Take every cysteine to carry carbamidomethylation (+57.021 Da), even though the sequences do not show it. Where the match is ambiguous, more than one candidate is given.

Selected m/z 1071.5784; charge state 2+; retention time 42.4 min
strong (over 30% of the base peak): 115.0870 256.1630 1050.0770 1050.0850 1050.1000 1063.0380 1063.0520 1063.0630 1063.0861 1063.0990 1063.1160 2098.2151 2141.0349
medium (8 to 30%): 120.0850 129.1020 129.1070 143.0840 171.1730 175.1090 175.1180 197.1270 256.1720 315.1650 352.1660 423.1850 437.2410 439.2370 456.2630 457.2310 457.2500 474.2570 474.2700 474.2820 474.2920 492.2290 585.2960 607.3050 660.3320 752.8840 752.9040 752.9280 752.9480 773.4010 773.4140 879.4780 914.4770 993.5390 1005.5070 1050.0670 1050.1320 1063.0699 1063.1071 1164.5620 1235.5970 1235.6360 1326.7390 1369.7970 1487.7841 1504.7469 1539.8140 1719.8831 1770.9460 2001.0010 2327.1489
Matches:
1. (carb)-VLVPADRIAYVEIGEPTTR - 30%
Precursor neutral mass: 2141.142 Da
Ion assignments: 115.0870 [a1]; 143.0840 [b1]; 175.1180 [y1]; 256.1630 [b2]; 456.2630 [y4-H2O]; 474.2700 [y4]; 585.2960 [y5-H2O]; 660.3320 [y6]; 752.9040 [y13++]; 773.4140 [y7]; 1063.0699 [precursor-NH3++]; 1235.6360 [y11]; 1487.7841 [y13-NH3]

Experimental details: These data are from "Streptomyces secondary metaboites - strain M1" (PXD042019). Organism(s): Streptomyces globisporus. A Streptomyces globisporus isolate (strain M1) from the rhizosphere of a traditional medicinal plant was characterised as a source of antimicrobial secondary metabolites. Its intracellular proteome from mycelium of a three-day broth culture was profiled by a single label-free shotgun proteomics run. The peptides come from proteins digested with trypsin. Which instrument? TripleTOF 5600.